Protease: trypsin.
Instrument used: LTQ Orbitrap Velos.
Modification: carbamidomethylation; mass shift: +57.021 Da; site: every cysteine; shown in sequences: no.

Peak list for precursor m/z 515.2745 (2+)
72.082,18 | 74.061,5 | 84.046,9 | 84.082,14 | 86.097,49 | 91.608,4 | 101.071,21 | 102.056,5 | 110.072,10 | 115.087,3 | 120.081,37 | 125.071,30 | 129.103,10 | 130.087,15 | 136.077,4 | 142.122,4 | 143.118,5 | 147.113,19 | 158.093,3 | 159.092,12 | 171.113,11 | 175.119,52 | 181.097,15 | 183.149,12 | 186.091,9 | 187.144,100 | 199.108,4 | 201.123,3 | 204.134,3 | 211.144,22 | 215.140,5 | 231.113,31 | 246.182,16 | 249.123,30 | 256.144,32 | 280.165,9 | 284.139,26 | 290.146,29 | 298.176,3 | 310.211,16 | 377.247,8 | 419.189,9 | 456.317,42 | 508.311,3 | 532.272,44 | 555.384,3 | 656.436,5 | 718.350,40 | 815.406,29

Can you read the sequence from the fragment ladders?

The precursor m/z of 515.2745 at charge 2+ translates to a neutral mass of 1028.534 Da.

The y-ion series, read from the C-terminus, with a start of 19.018 (water plus a proton):
y1 175.119: +156.101 = R
y2 290.146: +115.027 = D
y3 419.189: +129.043 = E
y4 532.272: +113.083 = L/I
y5 718.350: +186.078 = W
y6 815.406: +97.056 = P
The whole peptide (MH+) lies 214.14 above the last y ion, matching possibly L/I + T (order not shown)

Partial sequence: (214.14 Da)PWLEDR. Each L may be isoleucine.

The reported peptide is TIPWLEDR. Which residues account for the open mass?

TI weighs 214.132, for the gap of 214.14.
Total: 1028.529 Da calculated, 1028.534 Da from the precursor.

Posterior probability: 99%
Fragment ions: a2 187.144; y1 175.119; L/I immonium 86.097; y4 532.272; y5 718.350; internal-PW-CO 256.144; y6 815.406; y2 290.146; internal-PW 284.139; internal-IP 211.144; internal-IP-CO 183.149; W immonium 159.092; E-H2O immonium 84.046; y3 419.189; E immonium 102.056; a1 74.061; b2 215.140; y1-NH3 158.093